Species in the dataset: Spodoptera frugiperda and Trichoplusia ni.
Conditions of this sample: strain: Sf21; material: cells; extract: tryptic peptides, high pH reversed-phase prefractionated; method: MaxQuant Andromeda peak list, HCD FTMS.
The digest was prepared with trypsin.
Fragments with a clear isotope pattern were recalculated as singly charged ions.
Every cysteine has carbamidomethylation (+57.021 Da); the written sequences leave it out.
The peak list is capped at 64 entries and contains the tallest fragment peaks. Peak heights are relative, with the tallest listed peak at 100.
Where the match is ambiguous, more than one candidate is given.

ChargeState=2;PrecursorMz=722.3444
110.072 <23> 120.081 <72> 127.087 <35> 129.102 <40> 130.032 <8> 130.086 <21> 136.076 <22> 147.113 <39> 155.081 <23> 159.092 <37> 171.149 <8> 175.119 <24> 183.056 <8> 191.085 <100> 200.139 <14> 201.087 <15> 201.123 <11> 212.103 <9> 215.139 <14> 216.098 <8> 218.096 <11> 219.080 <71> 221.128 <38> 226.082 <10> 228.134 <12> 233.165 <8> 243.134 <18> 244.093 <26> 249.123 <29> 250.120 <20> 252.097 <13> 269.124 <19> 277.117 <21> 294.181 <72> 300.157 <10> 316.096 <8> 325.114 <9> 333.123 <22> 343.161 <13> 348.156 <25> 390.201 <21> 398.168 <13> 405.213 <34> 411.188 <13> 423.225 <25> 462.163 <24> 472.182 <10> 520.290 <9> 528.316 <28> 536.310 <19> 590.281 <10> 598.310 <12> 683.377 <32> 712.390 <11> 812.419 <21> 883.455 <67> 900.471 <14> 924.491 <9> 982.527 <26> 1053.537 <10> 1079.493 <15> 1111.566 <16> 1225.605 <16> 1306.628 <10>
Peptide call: M(ox)ANEVAEFLEFK (0.99)
Modifications: oxidation on M1
Elemental formula: C65H98N14O21S
Matched intensity: 68%
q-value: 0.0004
Measured neutral mass: 1442.674 Da
Peak assignments: 147.113 -> y1, 294.181 -> y2, 423.225 -> y3, 536.310 -> y4, 683.377 -> y5, 812.419 -> y6, 883.455 -> y7, 982.527 -> y8, 1111.566 -> y9, 1225.605 -> y10, 219.080 -> b2, 333.123 -> b3, 462.163 -> b4, 129.102 -> y1-H2O, 130.086 -> y1-NH3, 405.213 -> y3-H2O, 155.081 -> b2-CH4SO, 269.124 -> b3-CH4SO, 316.096 -> b3-NH3, 398.168 -> b4-CH4SO, 191.085 -> a2, 201.087 -> internal AE, 215.139 -> internal LE-CO, 216.098 -> internal NE-CO, 226.082 -> internal NE-H2O, 243.134 -> internal LE, 244.093 -> internal NE, 249.123 -> internal EF-CO, 277.117 -> internal EF, 300.157 -> internal EVA, 343.161 -> internal NEV, 348.156 -> internal AEF, 390.201 -> internal EFL, 120.081 -> imm. F